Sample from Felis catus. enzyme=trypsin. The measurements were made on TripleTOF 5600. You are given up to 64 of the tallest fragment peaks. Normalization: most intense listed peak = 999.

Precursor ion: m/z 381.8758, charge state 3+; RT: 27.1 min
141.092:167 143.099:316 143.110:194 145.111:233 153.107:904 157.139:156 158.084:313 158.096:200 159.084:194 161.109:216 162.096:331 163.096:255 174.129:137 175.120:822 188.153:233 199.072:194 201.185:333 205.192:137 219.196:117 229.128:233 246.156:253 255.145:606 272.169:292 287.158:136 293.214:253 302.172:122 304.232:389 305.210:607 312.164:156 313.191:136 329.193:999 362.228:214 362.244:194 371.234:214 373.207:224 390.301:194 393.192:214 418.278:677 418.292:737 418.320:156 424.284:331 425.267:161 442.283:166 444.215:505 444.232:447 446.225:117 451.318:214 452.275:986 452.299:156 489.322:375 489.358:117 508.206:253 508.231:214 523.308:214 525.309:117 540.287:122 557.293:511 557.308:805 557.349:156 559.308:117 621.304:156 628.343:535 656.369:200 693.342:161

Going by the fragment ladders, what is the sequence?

Given a precursor m/z of 381.8758 and a charge of 3+, the neutral mass equals 1142.606 Da.

y ladder (C-terminus first), start = water + proton (19.018):
y1 175.120: +156.102 = R
y2 246.156: +71.036 = A
y3 393.192: +147.036 = M(+15.99)
y5 621.304: +228.112 = a gap consistent with D + L/I, or E + V, or M + P
From the last y ion to the intact peptide (MH+): 522.31 = a gap consistent with A + F, after taking off the terminal +304.21

b ladder, read from the N-terminal end, beginning with a proton (1.007):
b1 452.275: +451.268 = F with the terminal +304.21
b2 523.308: +71.033 = A

Partial sequence: [iTRAQ8plex]-FA(228.112 Da)M[Oxidation]AR.

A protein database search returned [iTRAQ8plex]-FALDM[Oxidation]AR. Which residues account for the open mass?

The gap of 228.112 is LD, calculated 228.111.
The whole peptide comes to 1142.606 Da, against 1142.606 measured.

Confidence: 98%
Peaks accounted for: 175.120: y1, 229.128: y2-NH3, 246.156: y2, 305.210: whole tag, 329.193: y3-CH4SO, 393.192: y3, 424.284: a1, 452.275: b1, 523.308: b2, 621.304: y5, 628.343: y6-CH4SO